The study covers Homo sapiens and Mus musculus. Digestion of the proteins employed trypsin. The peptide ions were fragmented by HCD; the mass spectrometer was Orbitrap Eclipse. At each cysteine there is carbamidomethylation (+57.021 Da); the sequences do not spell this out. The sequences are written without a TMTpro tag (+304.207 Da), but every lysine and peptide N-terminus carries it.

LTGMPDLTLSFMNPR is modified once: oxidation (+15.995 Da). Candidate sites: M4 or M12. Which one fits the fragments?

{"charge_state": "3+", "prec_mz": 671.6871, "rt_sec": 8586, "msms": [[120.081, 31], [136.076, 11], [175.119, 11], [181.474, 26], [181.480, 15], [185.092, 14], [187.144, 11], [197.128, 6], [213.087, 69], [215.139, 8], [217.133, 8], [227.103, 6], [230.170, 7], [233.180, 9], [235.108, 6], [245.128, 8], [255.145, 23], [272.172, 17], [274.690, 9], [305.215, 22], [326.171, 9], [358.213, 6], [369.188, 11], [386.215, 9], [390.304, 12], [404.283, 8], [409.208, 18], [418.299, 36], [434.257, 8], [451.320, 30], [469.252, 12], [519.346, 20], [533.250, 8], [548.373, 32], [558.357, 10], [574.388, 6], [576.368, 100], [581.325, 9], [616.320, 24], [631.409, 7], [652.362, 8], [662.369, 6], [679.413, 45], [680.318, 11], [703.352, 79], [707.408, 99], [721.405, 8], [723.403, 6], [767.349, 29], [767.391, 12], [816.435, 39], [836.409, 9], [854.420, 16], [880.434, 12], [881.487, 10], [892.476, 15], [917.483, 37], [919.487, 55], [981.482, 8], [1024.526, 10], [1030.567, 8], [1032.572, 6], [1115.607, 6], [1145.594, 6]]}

Modification at M12 explains b4 at 707.408, y6 at 767.349 and b6 at 919.487; modification at M4 does not. The modification is located at M12, i.e. LTGMPDLTLSFM(ox)NPR.

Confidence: 99%
Peak annotations: 120.081 (imm. F), 175.119 (y1), 185.092 (int. PD-28), 187.144 (int. LT-28), 197.128 (int. LT-18), 213.087 (int. PD), 215.139 (int. LT), 235.108 (int. SF), 255.145 (y2-17), 272.172 (y2), 305.215 (whole tag), 326.171 (int. PDL), 369.188 (y3-17), 386.215 (y3), 390.304 (a1), 418.299 (b1), 469.252 (y4-64), 519.346 (b2), 533.250 (y4), 548.373 (a3), 558.357 (b3-18), 576.368 (b3), 616.320 (y5-64), 679.413 (a4), 680.318 (y5), 703.352 (y6-64), 707.408 (b4), 767.349 (y6), 816.435 (y7-64), 880.434 (y7), 917.483 (y8-64), 919.487 (b6), 981.482 (y8), 1030.567 (y9-64), 1032.572 (b7), 1115.607 (b8-18), 1145.594 (y10-64)